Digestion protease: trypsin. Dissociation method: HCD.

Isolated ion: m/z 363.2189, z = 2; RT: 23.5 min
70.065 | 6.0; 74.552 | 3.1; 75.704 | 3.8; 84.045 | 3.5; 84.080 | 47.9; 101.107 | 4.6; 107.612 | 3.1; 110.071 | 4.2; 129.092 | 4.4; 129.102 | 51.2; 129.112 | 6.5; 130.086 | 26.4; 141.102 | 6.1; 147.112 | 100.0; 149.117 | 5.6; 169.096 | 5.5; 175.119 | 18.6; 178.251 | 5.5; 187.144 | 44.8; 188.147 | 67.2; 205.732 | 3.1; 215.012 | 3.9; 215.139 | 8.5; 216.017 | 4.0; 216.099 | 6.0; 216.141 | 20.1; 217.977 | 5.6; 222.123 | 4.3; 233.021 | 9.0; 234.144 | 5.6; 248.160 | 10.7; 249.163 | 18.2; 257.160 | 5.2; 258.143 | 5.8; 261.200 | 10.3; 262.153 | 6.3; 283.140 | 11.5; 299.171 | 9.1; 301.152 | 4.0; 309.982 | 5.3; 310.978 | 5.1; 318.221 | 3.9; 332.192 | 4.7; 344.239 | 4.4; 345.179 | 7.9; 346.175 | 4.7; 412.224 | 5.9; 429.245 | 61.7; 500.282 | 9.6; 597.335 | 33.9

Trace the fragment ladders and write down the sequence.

Neutral precursor mass: 724.423 Da, from m/z 363.2189 at charge 2+.

Series: y; read from: C-terminus; start: water plus a proton (19.018):
y1 147.112: +128.094 = K
y3 332.192: +185.080 = maybe A + N, or G + Q; order not shown
y4 429.245: +97.053 = P
y5 500.282: +71.037 = A
y6 597.335: +97.053 = P
Mass difference, last y ion to MH+: 128.10 = K

What the steps support is KPAP{185.080}K; they leave the rest open.

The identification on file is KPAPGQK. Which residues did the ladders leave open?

The gap of 185.080 is GQ, calculated 185.080.
Total: 724.423 Da calculated, 724.423 Da from the precursor.

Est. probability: 99%
Identified fragments:
70.07  imm(P)
84.05  imm(Q-NH3)
84.08  imm(K-NH3)
101.11  a1
129.10  y1-H2O
130.09  y1-NH3
147.11  y1
257.16  y2-H2O
258.14  y2-NH3
283.14  int PGQ
299.17  y6++
332.19  y3
429.25  y4
500.28  y5
597.34  y6